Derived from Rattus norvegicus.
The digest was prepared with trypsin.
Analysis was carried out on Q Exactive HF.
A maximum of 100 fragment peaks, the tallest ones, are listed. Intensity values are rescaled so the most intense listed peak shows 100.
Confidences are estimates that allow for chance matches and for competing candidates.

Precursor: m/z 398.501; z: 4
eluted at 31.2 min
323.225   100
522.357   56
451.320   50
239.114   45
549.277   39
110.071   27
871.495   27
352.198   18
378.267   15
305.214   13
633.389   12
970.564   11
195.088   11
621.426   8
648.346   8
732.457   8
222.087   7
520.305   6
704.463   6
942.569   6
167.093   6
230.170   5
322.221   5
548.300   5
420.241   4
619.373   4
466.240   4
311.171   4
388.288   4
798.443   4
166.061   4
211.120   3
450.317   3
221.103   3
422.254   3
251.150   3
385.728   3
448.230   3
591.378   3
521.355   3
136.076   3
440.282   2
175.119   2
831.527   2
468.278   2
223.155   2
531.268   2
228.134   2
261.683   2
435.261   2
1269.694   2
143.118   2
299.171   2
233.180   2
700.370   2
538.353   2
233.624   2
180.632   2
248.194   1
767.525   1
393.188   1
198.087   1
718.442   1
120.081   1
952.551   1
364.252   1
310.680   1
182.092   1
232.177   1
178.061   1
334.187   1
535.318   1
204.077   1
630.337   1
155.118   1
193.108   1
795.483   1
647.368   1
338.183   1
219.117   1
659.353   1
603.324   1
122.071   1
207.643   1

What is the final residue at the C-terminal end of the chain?
That is lysine (K).

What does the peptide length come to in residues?
Its length is 9 residues.

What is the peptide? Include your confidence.
(+304.21)-THINTVVAK(+304.21)
Certainty: fairly high

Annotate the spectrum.
522.357 is y2; 451.320 is y1; 110.071 is immonium H; 871.495 is b5; 378.267 is a1; 305.214 is tag ion; 970.564 is b6; 621.426 is y3; 942.569 is a6; 466.240 is int HINT; 385.728 is b4²⁺; 261.683 is y2²⁺; 952.551 is b6-H2O; 535.318 is b7²⁺